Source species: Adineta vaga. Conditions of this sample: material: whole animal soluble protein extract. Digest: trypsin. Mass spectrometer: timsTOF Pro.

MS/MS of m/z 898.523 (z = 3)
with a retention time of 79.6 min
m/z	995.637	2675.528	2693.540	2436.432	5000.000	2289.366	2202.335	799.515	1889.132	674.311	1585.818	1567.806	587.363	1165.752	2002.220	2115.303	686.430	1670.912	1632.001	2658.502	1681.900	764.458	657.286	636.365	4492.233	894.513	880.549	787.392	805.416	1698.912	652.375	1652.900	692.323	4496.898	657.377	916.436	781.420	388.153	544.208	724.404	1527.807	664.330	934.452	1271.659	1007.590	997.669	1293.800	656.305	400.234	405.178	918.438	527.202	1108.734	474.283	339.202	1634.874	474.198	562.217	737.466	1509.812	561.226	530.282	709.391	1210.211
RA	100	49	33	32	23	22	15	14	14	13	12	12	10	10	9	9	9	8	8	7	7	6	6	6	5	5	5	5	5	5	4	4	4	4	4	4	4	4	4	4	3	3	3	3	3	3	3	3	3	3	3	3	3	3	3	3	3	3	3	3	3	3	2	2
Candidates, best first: {"QEFSSLLEKPQLQGIPVLVLGNKR": "very high"}
Modified residues: none
Elemental formula: C122H205N33O35
Intensity explained: 69%
Bonds covered: 16 of 23
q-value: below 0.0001
Precursor neutral mass: 2692.547 Da
Residues whose order the peaks leave open: Q1-E2, P10-L12, P16-V17, G21-R24
Fragment annotation: 339.202 int PQL, 388.153 b3-NH3, 400.234 y3-NH3, 405.178 b3, 474.198 b4-H2O, 474.283 y4, 561.226 b5-H2O, 562.217 b5-NH3, 587.363 y5, 664.330 a6, 674.311 b6-H2O, 686.430 y6, 692.323 b6, 787.392 b7-H2O, 799.515 y7, 805.416 b7, 880.549 y16++, 916.436 b8-H2O, 934.452 b8, 995.637 y9, 1165.752 y11, 1210.211 y22-NH3++, 1293.800 y12, 1567.806 b14-H2O, 1585.818 b14, 1632.001 y15, 1670.912 a15, 1698.912 b15, 1889.132 y17, 2002.220 y18, 2115.303 y19, 2202.335 y20, 2289.366 y21, 2436.432 y22, 2693.540 p